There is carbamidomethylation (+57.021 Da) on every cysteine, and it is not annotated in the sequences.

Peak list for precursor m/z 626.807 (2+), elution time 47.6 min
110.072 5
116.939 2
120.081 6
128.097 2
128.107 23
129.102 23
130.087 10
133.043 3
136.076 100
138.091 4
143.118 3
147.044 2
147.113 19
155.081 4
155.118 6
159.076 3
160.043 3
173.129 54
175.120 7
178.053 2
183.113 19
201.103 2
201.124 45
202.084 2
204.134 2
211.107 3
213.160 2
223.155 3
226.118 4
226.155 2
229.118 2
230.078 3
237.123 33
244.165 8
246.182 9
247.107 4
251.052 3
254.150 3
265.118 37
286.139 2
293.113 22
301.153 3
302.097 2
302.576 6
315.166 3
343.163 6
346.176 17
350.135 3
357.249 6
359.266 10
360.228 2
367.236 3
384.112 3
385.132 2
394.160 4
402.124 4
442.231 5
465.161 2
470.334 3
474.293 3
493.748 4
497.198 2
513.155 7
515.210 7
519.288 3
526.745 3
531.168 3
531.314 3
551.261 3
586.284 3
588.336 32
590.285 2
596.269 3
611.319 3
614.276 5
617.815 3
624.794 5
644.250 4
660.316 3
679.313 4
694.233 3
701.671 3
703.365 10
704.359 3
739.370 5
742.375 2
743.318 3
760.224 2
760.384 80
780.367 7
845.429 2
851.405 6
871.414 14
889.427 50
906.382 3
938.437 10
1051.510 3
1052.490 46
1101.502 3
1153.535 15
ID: VTYEGDGGDLVK (0.99)
Matched intensity: 72%
Cleavages seen: 11 of 11
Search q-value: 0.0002
Protein: Uncharacterized protein (GEV33_004655, A0A8J6LMG0)
Residues: 173-184
Observed mass: 1251.599 Da
Identified fragments: {"y1-H2O": 129.102, "y1-NH3": 130.087, "immonium Y": 136.076, "y1": 147.113, "a2": 173.129, "b2-H2O": 183.113, "b2": 201.124, "int LV": 213.160, "int DL": 229.118, "int GDG": 230.078, "int TY-CO": 237.123, "y2": 246.182, "int TY-H2O": 247.107, "int TY": 265.118, "int GDL": 286.139, "int YE": 293.113, "int EGD": 302.097, "int GGDL": 343.163, "b3-H2O": 346.176, "int YEG": 350.135, "y3": 359.266, "int TYE": 394.160, "int YEGD": 465.161, "y4": 474.293, "y10(2+)": 526.745, "y5": 531.314, "y6": 588.336, "y7": 703.365, "y8-H2O": 742.375, "y8": 760.384, "y9-H2O": 871.414, "y9": 889.427, "y10": 1052.490, "y11": 1153.535}

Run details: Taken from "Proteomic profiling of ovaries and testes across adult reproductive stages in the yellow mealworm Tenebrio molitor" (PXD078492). The sample was obtained from Tenebrio molitor. Conditions of this sample: material: ovary; time: 1 days post-eclosion. Proteolysis: trypsin. Fragmentation by HCD; spectra measured on Q Exactive HF.